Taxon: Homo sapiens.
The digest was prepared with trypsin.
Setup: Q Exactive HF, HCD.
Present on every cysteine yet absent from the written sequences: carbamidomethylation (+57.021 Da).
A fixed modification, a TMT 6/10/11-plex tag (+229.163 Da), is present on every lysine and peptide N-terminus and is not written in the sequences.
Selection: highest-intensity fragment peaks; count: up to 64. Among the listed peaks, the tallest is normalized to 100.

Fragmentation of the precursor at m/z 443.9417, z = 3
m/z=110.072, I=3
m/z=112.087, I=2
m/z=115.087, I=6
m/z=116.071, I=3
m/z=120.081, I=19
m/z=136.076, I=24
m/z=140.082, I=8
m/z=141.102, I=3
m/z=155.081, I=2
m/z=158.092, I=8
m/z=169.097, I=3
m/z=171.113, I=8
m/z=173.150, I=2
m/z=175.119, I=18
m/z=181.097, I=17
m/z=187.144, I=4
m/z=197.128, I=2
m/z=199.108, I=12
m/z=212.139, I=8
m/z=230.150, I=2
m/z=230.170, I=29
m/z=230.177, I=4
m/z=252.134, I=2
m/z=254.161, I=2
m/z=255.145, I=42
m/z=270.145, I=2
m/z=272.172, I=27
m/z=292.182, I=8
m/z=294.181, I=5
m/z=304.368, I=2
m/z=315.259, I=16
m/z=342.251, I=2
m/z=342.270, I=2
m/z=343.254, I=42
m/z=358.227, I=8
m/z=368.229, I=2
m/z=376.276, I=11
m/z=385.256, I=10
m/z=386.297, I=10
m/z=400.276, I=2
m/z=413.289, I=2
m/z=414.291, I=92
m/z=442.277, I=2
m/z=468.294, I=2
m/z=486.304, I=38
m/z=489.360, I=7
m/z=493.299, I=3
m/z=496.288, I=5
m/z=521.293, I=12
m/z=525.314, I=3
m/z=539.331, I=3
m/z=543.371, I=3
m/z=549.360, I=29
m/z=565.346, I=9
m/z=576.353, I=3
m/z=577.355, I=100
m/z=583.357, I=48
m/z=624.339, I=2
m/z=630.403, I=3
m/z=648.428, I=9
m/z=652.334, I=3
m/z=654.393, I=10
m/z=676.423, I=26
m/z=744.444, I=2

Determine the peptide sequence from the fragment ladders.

The precursor, m/z 443.9417 with charge state 3+, has neutral mass 1328.803 Da.

y series | from C-terminus | start H2O + H+ (19.018):
y1 175.119: +156.101 = R
y2 272.172: +97.053 = P
y3 385.256: +113.084 = L/I
y4 486.304: +101.048 = T
y5 583.357: +97.053 = P
y6 654.393: +71.036 = A
From: last y ion; to: whole peptide (MH+); difference: 675.42 = a stretch that the mass alone does not identify

b series from the N-terminal end, starting value H+ (1.007):
b1 343.254: +342.247 = L/I with the terminal +229.16
b2 414.291: +71.037 = A
b3 577.355: +163.064 = Y
b4 676.423: +99.068 = V

The peptide that matches is LAYVAPTIPR, with a calculated mass of 1328.802 Da. The steps do not tell L from I, so the letters chosen there are not shown by the ladders.

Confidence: 99%
Peak labels: y1 +R = 175.119, y2 +P = 272.172, y3 +I = 385.256, y4 +T = 486.304, y5 +P = 583.357, y5 2+ = 292.182, y6 +A = 654.393, b1 +L = 343.254, b2 +A = 414.291, b3 +Y = 577.355, b4 +V = 676.423, y1-NH3 = 158.092, y2-H2O = 254.161, y2-NH3 = 255.145, y3-NH3 = 368.229, y4-H2O = 468.294, y5-H2O = 565.346, a1 = 315.259, a2 = 386.297, a3 = 549.360, a4 = 648.428, internal-AP-CO = 141.102, internal-AP = 169.097, internal-VA = 171.113, internal-PT-H2O = 181.097, internal-PT = 199.108, internal-APT-H2O = 252.134, internal-APT = 270.145, imm(R-NH3) = 112.087, imm(Y) = 136.076, intact tag = 230.170